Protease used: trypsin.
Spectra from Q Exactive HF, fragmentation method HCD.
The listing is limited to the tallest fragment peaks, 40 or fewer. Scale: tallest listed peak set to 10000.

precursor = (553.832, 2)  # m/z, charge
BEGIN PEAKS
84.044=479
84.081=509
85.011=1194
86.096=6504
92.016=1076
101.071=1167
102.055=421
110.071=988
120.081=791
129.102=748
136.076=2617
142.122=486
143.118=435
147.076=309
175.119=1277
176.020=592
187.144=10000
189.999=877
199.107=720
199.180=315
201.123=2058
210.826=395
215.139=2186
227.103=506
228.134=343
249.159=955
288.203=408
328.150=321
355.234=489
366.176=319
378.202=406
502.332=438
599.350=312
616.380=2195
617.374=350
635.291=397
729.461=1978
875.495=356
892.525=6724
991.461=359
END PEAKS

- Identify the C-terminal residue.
  That is arginine (R).

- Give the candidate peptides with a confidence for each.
  TIYLNTLLR - confident

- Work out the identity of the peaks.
  86.096 immonium L/I, 136.076 immonium Y, 175.119 y1, 187.144 a2, 215.139 b2, 228.134 internal LN, 288.203 y2, 378.202 b3, 502.332 y4, 599.350 y5-17, 616.380 y5, 729.461 y6, 875.495 y7-17, 892.525 y7